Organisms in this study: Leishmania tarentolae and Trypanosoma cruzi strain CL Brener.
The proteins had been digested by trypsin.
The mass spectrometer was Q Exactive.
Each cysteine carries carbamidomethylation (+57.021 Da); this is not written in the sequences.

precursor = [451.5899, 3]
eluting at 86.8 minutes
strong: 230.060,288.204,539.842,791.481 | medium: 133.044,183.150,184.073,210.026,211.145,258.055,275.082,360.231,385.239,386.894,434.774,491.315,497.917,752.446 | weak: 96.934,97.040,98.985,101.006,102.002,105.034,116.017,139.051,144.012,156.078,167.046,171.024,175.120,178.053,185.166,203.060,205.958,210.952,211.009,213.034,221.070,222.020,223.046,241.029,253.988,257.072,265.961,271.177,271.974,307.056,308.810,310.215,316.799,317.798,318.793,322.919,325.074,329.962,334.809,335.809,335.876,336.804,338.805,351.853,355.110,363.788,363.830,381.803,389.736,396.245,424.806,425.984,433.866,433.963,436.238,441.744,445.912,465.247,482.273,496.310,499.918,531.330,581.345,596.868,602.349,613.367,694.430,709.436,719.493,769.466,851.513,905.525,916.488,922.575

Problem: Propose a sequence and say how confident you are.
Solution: CNPIVPLRDLR [0.90]

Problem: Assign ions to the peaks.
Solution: 133.04 [a1] | 175.12 [y1] | 183.15 [internal PI-CO] | 211.15 [internal PI] | 257.07 [b2-H2O] | 258.06 [b2-NH3] | 271.18 [y2-NH3] | 275.08 [b2] | 288.20 [y2] | 310.22 [internal PIV] | 355.11 [b3-NH3] | 360.23 [y9^3] | 385.24 [y6^2] | 434.77 [y7^2] | 445.91 [precursor-NH3^3] | 482.27 [internal PLRD] | 491.32 [y8^2] | 531.33 [y9-NH3^2] | 539.84 [y9^2] | 596.87 [y10^2] | 752.45 [y6-NH3] | 769.47 [y6] | 851.51 [y7-NH3]